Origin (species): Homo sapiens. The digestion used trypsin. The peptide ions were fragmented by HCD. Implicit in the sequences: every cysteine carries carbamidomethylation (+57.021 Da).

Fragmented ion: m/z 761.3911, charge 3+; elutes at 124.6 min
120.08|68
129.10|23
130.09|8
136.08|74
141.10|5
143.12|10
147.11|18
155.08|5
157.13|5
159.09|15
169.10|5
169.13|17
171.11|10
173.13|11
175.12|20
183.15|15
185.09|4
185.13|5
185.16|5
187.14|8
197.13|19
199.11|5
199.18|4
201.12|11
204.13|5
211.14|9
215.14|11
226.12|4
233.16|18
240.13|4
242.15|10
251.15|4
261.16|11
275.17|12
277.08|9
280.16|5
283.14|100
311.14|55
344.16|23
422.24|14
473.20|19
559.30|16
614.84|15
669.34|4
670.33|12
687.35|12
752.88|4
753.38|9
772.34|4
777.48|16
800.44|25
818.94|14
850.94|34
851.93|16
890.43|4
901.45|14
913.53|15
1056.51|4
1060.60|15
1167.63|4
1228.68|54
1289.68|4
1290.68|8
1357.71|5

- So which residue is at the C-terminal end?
  K (lysine).

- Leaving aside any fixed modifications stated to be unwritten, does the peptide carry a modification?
  Yes, this peptide has oxidation on M8.

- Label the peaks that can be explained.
  147.11 = y1; 204.13 = y2; 275.17 = y3; 422.24 = y4; 559.30 = y5; 687.35 = y6; 800.44 = y7; 913.53 = y8; 1060.60 = y9; 1228.68 = y11; 614.84 = y11²⁺; 1357.71 = y12; 752.88 = y13²⁺; 850.94 = y15²⁺; 311.14 = b2; 129.10 = y1-H2O; 130.09 = y1-NH3; 670.33 = y6-NH3; 818.94 = y15-CH4SO²⁺; 283.14 = a2; 141.10 = PA-CO internal; 143.12 = LG-CO internal; 169.10 = PA internal; 169.13 = PV-CO internal; 171.11 = LG internal; 197.13 = PV internal; 199.11 = TP internal; 233.16 = FL-CO internal; 242.15 = IQ internal; 261.16 = FL internal; 277.08 = M[Oxidation]E internal; 344.16 = PVM[Oxidation] internal; 473.20 = PVM[Oxidation]E internal; 120.08 = immonium F; 136.08 = immonium Y

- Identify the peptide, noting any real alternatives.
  {"YFLGTPVM[Oxidation]EPAFIIQHFAGK": "almost certain"}

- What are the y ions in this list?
  y1, y2, y3, y4, y5, y6, y7, y8, y9, y11, y12, y13 and y15.

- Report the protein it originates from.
  Unconventional myosin-IXb (MYO9B, Q13459), residues 620 to 639.

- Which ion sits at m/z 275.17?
  m/z 275.17, ion y3, the last 3 residues (AGK), charge 1+.